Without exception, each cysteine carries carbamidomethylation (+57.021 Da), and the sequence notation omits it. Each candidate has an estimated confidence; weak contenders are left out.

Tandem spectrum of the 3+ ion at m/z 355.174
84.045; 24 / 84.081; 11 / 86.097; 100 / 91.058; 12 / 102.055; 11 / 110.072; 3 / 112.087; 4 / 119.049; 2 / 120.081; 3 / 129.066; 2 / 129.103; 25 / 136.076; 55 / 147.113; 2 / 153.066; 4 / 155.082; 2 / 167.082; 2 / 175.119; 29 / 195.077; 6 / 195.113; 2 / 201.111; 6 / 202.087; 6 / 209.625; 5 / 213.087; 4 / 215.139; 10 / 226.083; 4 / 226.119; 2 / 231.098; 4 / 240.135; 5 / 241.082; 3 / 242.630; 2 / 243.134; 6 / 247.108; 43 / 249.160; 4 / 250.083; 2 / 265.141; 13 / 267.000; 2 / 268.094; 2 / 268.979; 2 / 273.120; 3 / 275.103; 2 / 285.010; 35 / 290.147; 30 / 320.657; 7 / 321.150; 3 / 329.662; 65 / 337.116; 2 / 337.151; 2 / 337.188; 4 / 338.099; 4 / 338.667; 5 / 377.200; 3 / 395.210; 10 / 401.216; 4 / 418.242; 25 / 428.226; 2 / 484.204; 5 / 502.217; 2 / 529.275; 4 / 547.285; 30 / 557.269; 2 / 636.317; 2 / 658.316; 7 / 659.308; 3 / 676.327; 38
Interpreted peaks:
  175.119 y1 +R
  290.147 y2 +D
  418.242 y3 +K
  209.625 y3^2
  547.285 y4 +E
  676.327 y5 +E
  338.667 y5^2
  395.210 y6^2 +I
  275.103 b2 +[Glu->pyro-Glu]-EY
  273.120 y2-17
  401.216 y3-17
  201.111 y3-17^2
  529.275 y4-18
  265.141 y4-18^2
  658.316 y5-18
  329.662 y5-18^2
  84.045 a1
  247.108 a2
  215.139 internal IE-28
  243.134 internal IE
  502.217 internal EEKD
  84.081 imm(K-17)
  86.097 imm(L/I)
  102.055 imm(E)
  112.087 imm(R-17)
  136.076 imm(Y)
  659.308 y5-18 M+1
Call: [Glu->pyro-Glu]-EYIEEKDR, confident
Cleavages seen: 6 of 7
Neutral mass: 1062.500 Da
Residues whose order the peaks leave open: E1-Y2

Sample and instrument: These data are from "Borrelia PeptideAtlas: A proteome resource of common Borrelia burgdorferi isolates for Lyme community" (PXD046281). The sample was taken from Borreliella burgdorferi. Conditions of this sample: run type: fraction series; strain: B31-5A4; extract: total proteome, high pH reversed-phase fractionation; fraction: fraction 4.